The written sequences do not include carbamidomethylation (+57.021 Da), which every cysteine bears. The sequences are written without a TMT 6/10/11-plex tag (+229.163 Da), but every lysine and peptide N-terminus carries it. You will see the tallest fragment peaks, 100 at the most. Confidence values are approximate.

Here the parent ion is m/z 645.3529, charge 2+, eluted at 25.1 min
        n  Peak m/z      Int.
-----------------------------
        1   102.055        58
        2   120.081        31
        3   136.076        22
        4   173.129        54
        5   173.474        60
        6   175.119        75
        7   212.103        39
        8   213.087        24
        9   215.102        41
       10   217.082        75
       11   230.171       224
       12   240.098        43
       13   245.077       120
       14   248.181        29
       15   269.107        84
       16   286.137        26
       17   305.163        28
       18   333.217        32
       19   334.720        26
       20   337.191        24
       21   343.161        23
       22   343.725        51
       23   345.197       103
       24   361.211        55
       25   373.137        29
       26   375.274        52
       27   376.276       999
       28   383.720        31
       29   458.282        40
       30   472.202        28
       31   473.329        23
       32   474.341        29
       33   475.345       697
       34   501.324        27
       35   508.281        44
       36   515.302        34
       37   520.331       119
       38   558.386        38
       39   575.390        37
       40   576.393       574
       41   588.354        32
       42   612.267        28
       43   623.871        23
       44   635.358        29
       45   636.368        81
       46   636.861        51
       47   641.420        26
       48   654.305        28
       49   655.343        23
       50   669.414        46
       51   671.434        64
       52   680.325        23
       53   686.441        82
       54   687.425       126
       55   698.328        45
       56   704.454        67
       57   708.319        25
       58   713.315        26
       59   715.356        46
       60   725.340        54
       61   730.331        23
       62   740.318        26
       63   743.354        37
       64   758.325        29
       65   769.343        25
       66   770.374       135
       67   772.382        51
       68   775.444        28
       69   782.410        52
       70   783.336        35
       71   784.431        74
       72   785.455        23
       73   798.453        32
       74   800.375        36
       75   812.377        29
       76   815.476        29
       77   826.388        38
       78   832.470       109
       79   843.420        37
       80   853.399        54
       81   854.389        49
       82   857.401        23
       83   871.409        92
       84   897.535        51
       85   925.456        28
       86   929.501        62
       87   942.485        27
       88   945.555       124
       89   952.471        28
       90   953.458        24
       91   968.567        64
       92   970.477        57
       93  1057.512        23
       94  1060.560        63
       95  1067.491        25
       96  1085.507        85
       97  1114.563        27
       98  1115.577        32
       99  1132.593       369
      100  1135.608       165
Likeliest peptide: MFFDGSK - good
Calculated mass: 1288.6891 Da | Precursor mass error: +1.6 ppm | Explained intensity: 24% | Residues whose order the peaks leave open: G5-S6
What each peak is:
376.276: y(1)
230.171: cleaved tag
770.374: b(4)
520.331: y(3)
929.501: y(6)
361.211: b(1)
508.281: b(2)
333.217: a(1)
120.081: imm(F)
635.358: y(4)
655.343: b(3)

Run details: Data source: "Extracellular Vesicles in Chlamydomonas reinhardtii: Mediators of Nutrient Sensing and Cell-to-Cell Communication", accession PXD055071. The sample originates from Chlamydomonas reinhardtii. Recorded for this sample: material: extracellular vesicles from culture medium. Digestion of the proteins employed trypsin. Acquisition: HCD on Orbitrap Fusion.